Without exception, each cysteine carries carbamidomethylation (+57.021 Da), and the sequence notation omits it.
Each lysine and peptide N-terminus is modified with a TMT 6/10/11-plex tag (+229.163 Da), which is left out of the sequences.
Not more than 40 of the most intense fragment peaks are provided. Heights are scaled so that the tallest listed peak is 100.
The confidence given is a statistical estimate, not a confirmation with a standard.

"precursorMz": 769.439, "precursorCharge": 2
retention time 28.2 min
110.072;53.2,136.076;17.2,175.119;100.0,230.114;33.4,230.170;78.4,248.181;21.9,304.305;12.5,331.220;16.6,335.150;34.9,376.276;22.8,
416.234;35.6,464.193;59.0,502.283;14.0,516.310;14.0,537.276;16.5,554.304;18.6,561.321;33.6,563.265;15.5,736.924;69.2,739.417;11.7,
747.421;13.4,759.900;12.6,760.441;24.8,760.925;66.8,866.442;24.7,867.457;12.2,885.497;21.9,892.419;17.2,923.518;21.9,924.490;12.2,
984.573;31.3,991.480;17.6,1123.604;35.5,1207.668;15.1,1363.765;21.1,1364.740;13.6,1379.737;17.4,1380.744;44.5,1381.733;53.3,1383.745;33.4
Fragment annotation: y1 +R at 175.119, y4 +HIE at 554.304, y8 at 923.518, y11 +GNL at 1207.668, b1 +T at 331.220, b3 +GN at 502.283, b7 at 885.497, b8 +V at 984.573, b9^2 +H at 561.321, b11 +IE at 1363.765, y4-17 at 537.276, prec-18^2 at 760.441, prec-17^2 at 760.925, immonium H at 110.072, whole tag at 230.170
Suggested sequence: TGNLGNVVHIER (0.99)
Chemical formula: C63[13C]4H113N20[15N]O20; Share of listed intensity explained: 45%; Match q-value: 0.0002

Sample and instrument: The sample analysed here came from Rattus norvegicus. Sample details: material: adenohypophysis; multiplexed conditions: negative control and GnRH (gonadorelin) treated. Proteolysis: trypsin. Fragmentation: HCD; instrument: Q Exactive HF.